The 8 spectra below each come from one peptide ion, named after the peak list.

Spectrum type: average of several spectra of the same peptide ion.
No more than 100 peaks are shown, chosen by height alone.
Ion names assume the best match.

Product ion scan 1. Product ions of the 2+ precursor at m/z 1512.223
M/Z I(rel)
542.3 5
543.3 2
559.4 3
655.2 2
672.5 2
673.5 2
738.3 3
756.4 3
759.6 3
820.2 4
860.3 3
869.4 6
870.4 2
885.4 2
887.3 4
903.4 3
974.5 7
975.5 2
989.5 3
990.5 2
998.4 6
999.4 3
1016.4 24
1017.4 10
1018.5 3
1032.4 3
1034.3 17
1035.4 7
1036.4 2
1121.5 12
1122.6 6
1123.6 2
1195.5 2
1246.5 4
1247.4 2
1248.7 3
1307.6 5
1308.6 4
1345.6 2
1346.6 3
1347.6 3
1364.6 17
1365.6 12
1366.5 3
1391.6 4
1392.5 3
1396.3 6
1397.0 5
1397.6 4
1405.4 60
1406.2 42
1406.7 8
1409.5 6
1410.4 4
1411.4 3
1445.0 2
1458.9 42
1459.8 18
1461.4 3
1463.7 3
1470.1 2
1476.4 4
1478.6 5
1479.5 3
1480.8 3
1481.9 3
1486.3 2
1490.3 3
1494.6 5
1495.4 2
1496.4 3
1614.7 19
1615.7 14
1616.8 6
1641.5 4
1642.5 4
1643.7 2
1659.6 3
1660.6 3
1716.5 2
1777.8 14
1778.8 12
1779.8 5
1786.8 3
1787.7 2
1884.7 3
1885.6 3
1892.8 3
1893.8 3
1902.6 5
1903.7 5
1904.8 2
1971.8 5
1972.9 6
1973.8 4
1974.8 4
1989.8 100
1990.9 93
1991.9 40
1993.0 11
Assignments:
860.3 y8
974.5 y9 +N
1121.5 y10 +F
1307.6 y11 +W
1364.6 y12 +G
1614.7 y14 +SY
1777.8 y15 +Y
1892.8 y16 +D
1989.8 y17 +P
1405.4 y24++
756.4 b7
887.3 b8 +M
1034.3 b9 +F
1246.5 b11 +PD
1409.5 b12 +Y
1659.6 b14 +SY
542.3 y5-NH3
655.2 y6-NH3
1346.6 y12-H2O
1971.8 y17-H2O
738.3 b7-H2O
869.4 b8-H2O
1016.4 b9-H2O
1391.6 b12-H2O
1478.6 b13-H2O
1884.7 b16-H2O
543.3 y5-NH3 M+1
870.4 b8-H2O M+1
975.5 y9 M+1
1017.4 b9-H2O M+1
1035.4 b9 M+1
1122.6 y10 M+1
1247.4 b11 M+1
1308.6 y11 M+1
1365.6 y12 M+1
1410.4 b12 M+1
1479.5 b13-H2O M+1
1615.7 y14 M+1
1660.6 b14 M+1
1778.8 y15 M+1
1885.6 b16-H2O M+1
1893.8 y16 M+1
1990.9 y17 M+1
Peptide matches:
1. LTPSELDMFPDYSYGWFNTSLLLEGK	99%
Calculated mass: 3022.4310 Da; Intensity explained: 61%; Taxon: Rattus norvegicus; Order not fixed by the main ion series: L1-T2, P3-D7, S13-Y14, T19-K26

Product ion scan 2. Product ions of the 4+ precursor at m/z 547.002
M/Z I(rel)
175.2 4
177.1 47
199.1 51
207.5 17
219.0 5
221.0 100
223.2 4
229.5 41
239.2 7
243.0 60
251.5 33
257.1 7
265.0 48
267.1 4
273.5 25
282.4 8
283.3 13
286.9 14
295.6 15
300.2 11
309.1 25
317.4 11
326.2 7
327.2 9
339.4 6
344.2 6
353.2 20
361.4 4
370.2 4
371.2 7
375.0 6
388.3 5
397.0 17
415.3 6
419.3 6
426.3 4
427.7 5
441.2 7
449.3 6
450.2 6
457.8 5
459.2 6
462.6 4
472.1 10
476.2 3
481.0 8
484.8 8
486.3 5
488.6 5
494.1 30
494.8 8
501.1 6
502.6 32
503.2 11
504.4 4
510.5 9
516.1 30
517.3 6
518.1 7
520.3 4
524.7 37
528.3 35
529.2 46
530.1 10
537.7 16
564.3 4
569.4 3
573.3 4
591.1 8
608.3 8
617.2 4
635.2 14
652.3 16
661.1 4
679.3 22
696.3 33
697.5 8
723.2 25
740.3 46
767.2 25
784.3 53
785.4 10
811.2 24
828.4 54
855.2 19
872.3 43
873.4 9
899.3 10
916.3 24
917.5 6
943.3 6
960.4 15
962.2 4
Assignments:
441.2 y3 +FFK
916.3 y8
828.4 y16++
219.0 b2 +M(+15.99)A
617.2 b6
309.1 b6++
494.1 b10++
635.2 b13++ +PQG
Peptide matches:
1. M(+15.99)ASSHSSSPVPQGSSSDVFFK	90%
Calculated mass: 2183.9793 Da; Intensity explained: 11%; Taxon: Rattus norvegicus; Order not fixed by the main ion series: M1-A2, S3-H5, S7-V10, P11-G13, S14-V18, F19-K21

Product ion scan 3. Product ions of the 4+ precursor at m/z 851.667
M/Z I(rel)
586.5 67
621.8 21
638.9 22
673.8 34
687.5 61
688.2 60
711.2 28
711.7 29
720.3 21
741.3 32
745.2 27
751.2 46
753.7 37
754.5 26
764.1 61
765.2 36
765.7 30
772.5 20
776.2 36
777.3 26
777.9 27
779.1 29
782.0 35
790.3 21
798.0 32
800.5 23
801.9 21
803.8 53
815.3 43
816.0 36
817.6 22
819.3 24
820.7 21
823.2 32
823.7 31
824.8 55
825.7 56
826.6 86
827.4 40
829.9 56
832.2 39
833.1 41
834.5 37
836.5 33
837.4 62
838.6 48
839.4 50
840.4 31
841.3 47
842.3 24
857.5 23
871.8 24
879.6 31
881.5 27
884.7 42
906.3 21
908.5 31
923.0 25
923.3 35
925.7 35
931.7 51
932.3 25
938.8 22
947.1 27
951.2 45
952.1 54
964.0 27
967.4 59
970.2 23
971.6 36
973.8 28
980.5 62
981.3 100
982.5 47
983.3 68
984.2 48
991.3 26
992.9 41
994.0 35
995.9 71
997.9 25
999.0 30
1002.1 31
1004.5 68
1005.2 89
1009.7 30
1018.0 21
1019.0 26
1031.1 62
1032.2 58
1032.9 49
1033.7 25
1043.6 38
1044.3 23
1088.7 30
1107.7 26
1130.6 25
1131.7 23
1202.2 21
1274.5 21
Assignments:
981.3 y17++
687.5 b6
829.9 b15++
952.1 b17++ +PM(+15.99)
1044.3 b19++ +SP
Peptide matches:
1. LFLLSLTGHVTC(+57.02)TSQPM(+15.99)SPFEGEHASYLHK	90%
Calculated mass: 3402.6377 Da; Intensity explained: 8%; Order not fixed by the main ion series: L1-L6, T7-T13, S14-Q15, P16-M17, S18-P19, F20-K30

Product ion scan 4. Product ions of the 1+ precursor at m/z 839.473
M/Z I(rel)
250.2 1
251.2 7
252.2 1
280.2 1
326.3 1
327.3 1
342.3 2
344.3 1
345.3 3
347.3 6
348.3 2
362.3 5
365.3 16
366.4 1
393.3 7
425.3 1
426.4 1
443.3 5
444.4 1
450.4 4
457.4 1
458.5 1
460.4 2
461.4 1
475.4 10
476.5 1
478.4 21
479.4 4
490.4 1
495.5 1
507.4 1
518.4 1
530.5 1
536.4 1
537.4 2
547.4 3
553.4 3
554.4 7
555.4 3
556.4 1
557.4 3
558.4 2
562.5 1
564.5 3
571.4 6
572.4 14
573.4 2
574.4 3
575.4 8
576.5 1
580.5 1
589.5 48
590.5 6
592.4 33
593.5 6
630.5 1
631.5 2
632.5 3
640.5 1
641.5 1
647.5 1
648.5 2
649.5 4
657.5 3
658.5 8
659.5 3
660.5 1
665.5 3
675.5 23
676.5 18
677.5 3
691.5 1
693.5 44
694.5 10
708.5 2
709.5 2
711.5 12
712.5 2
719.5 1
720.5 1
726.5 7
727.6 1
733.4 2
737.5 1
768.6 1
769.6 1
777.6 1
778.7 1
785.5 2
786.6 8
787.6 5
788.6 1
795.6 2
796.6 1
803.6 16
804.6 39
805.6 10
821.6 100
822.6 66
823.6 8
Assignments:
475.4 y4
589.5 y5 +N
365.3 b3 +LHN
478.4 b4 +L
592.4 b5 +N
693.5 b6 +T
572.4 y5-NH3
675.5 b6-H2O
821.6 precursor-H2O
366.4 b3 M+1
476.5 y4 M+1
479.4 b4 M+1
573.4 y5-NH3 M+1
590.5 y5 M+1
593.5 b5 M+1
694.5 b6 M+1
Peptide matches:
1. LHNLNTK	99%
Calculated mass: 838.4661 Da; Intensity explained: 49%; Taxon: Rattus norvegicus; Order not fixed by the main ion series: L1-H2

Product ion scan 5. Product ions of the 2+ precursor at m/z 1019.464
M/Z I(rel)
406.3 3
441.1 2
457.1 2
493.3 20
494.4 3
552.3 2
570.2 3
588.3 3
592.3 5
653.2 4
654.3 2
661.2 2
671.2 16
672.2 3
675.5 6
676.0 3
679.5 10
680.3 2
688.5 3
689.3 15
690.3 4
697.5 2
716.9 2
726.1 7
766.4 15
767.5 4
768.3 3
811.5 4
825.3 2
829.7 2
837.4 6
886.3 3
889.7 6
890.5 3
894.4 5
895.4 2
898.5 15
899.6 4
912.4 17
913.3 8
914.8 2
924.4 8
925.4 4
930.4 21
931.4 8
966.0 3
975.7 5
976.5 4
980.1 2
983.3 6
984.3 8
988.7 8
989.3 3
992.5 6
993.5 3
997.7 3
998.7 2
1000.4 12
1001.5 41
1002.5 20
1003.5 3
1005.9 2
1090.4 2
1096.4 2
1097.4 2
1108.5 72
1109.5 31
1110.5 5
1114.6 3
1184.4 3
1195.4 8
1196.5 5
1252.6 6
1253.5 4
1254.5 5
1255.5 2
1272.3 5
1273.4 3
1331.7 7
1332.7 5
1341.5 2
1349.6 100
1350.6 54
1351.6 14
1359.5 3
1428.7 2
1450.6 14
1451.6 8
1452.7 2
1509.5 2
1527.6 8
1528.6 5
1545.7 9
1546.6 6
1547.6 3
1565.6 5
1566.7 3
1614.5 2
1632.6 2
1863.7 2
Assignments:
406.3 y4
493.3 y5 +S
592.3 y6 +V
679.5 y7 +S
766.4 y8 +S
837.4 y9 +A
924.4 y10 +S
1108.5 y12 +PS
1195.4 y13 +S
1252.6 y14 +G
1349.6 y15 +P
675.5 y15++
1450.6 y16 +T
1565.6 y17 +D
898.5 y19++ +TE
588.3 b5
689.3 b6 +T
930.4 b9 +PGS
1114.6 b11 +PS
1359.5 b14 +SAS
1545.7 b16 +SV
570.2 b5-H2O
671.2 b6-H2O
825.3 b8-H2O
912.4 b9-H2O
1096.4 b11-H2O
1254.5 b13-H2O
1341.5 b14-H2O
1428.7 b15-H2O
1527.6 b16-H2O
494.4 y5 M+1
672.2 b6-H2O M+1
690.3 b6 M+1
767.5 y8 M+1
913.3 b9-H2O M+1
925.4 y10 M+1
931.4 b9 M+1
1109.5 y12 M+1
1196.5 y13 M+1
1253.5 y14 M+1
1255.5 b13-H2O M+1
1350.6 y15 M+1
1451.6 y16 M+1
1528.6 b16-H2O M+1
1546.6 b16 M+1
1566.7 y17 M+1
Peptide matches:
1. LETEDTPGSPSSASSVSSGSR	99%
Calculated mass: 2036.9134 Da; Intensity explained: 69%; Order not fixed by the main ion series: L1-E2, T3-E4, P10-S11, S18-R21

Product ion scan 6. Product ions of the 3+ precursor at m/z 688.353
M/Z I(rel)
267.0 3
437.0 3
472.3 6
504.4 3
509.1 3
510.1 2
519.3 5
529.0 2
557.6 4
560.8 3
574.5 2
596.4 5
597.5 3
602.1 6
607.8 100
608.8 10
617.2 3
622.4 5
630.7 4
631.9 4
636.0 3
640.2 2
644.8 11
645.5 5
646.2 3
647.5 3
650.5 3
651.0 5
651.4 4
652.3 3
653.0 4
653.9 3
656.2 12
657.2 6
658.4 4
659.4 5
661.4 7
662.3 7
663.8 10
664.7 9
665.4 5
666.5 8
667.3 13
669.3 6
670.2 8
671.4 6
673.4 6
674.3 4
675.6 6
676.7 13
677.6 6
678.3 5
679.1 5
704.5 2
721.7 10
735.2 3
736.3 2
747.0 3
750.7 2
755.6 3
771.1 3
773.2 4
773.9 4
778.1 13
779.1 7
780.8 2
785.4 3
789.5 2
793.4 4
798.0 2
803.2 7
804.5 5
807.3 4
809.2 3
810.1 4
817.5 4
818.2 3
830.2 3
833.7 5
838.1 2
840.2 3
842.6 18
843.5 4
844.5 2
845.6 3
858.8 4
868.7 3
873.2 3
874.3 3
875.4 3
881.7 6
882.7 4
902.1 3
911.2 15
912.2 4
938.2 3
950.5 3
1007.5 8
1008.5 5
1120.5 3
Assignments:
656.2 y5
803.2 y6 +F
950.5 y7 +F
1007.5 y8 +G
1120.5 y9 +L
721.7 y12++ +LHA
778.1 y13++ +I
842.6 y14++ +E
911.2 y15++ +H
607.8 y15+++
509.1 b4
644.8 y16-H2O+++
657.2 y5 M+1
1008.5 y8 M+1
Peptide matches:
1. IEHEILHALGFFHEQSR	99%
Calculated mass: 2062.0385 Da; Intensity explained: 37%; Taxon: Rattus norvegicus; Order not fixed by the main ion series: I1-E2, L6-A8, H13-R17

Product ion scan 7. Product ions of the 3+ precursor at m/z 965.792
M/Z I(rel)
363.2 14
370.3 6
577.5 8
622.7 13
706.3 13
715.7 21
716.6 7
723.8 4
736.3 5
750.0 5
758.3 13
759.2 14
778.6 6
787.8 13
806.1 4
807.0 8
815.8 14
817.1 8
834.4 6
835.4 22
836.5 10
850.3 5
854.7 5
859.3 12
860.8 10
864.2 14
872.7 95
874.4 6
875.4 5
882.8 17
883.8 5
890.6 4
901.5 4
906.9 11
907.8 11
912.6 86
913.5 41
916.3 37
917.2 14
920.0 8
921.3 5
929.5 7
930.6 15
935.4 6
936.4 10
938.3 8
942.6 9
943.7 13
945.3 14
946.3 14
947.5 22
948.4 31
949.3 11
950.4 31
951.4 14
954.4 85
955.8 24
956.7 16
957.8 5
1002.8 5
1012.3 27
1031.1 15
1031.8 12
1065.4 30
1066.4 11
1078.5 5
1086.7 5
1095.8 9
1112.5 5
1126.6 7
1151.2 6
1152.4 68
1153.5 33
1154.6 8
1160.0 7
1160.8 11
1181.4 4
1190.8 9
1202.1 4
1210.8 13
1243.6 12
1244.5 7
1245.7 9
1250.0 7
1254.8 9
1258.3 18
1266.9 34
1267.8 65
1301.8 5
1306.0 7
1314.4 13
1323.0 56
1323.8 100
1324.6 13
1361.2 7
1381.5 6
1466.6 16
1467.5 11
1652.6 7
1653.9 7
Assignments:
363.2 y3 +STR
706.3 y6 +ETI
835.4 y7 +E
950.4 y8 +D
1065.4 y9 +D
1152.4 y10 +S
1466.6 y14
1652.6 y16 +GE
948.4 y18++ +EL
1012.3 y19++ +K
1190.8 y22++ +ELD
1254.8 y23++ +Q
1323.0 y24++ +H
758.3 b6
1243.6 b10
759.2 b13++ +GES
787.8 b14++ +G
815.8 b15++ +G
872.7 b16++ +L
916.3 b17++ +S
1031.1 b19++ +DD
1095.8 b20++ +E
1160.0 b21++ +E
1210.8 b22++ +T
1266.9 b23++ +I
1361.2 b25++ +ST
1245.7 y23-H2O++
1112.5 b9-H2O
750.0 b13-H2O++
906.9 b17-H2O++
836.5 y7 M+1
951.4 y8 M+1
1066.4 y9 M+1
1153.5 y10 M+1
1244.5 b10 M+1
1467.5 y14 M+1
Peptide matches:
1. HIHQELDKELGESGGLSDDEETISTR	99%
Calculated mass: 2894.3530 Da; Intensity explained: 44%; Order not fixed by the main ion series: H1-I2, E5-L6, E9-L10, G11-E12, S24-T25

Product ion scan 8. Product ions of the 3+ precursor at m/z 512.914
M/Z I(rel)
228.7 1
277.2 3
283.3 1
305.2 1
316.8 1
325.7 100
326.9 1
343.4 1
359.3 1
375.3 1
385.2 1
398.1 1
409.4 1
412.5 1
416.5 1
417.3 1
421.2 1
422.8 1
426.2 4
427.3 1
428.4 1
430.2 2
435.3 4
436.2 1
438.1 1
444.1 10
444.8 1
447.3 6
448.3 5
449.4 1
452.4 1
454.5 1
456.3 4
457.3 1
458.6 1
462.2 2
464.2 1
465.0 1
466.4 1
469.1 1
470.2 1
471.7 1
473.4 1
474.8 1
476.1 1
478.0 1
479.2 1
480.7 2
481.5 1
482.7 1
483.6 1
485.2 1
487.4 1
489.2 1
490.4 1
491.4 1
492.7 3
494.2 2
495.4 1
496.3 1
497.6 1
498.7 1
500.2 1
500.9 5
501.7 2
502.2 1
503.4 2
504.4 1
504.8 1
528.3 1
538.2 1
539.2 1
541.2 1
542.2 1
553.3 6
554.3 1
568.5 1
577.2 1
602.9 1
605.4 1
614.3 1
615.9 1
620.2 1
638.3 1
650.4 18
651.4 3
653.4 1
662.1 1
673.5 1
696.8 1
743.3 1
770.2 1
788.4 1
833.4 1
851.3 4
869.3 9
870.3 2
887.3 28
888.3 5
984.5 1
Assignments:
456.3 y4
553.3 y5 +P
277.2 y5++
650.4 y6 +P
325.7 y6++
480.7 y10++
887.3 b10
492.7 b11++ +P
869.3 b10-H2O
435.3 b10-H2O++
444.1 b10++ or b5-H2O
457.3 y4 M+1
554.3 y5 M+1
651.4 y6 M+1
870.3 b10-H2O M+1
888.3 b10 M+1
Peptide matches:
1. GSSTEDGPGVPPPSPR	90%
Calculated mass: 1535.7216 Da; Intensity explained: 72%; Taxon: Rattus norvegicus; Order not fixed by the main ion series: G1-D6, G7-V10, P13-R16

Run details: This sample is of Rattus norvegicus origin. How were the ions fragmented? By CID. The fragment scans are low resolution (about ±0.5 m/z).